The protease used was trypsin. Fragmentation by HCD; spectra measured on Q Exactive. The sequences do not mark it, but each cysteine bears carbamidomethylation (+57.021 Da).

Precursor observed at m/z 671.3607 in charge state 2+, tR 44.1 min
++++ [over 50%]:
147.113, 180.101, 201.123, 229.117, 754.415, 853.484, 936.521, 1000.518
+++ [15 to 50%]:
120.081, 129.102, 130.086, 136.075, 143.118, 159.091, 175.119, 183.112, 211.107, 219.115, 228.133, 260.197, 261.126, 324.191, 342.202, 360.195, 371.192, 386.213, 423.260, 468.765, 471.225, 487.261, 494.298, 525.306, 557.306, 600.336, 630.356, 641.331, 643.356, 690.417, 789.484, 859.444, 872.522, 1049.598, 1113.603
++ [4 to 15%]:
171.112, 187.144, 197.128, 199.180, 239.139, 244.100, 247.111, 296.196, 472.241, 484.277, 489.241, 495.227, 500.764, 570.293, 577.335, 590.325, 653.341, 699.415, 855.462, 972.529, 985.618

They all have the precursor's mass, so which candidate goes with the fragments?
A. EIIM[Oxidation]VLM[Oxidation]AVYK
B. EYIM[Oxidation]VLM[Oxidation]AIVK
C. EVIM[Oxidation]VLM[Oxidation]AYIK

Candidate C. Matches (b and y ions) = 1 for A, 8 for B and 14 for C.

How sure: very high
Assigned peaks:
ion	m/z
y1-H2O	129.102
y1-NH3	130.086
immonium Y	136.075
y1	147.113
a2	201.123
b2-H2O	211.107
internal M[Oxidation]V-CO	219.115
b2	229.117
internal M[Oxidation]V	247.111
y2	260.197
internal IM[Oxidation]	261.126
b3-H2O	324.191
b3	342.202
internal VIM[Oxidation]	360.195
y3	423.260
y8-CH4SO++	468.765
b4-H2O	471.225
b4	489.241
y4	494.298
internal LM[Oxidation]AY	495.227
y8++	500.764
y9-CH4SO++	525.306
y9++	557.306
b5-H2O	570.293
y5-CH4SO	577.335
y5	641.331
y6-CH4SO	690.417
y6	754.415
y7-CH4SO	789.484
y7	853.484
b8-CH4SO	855.462
y8-CH4SO	936.521
y8	1000.518
y9-CH4SO	1049.598
y9	1113.603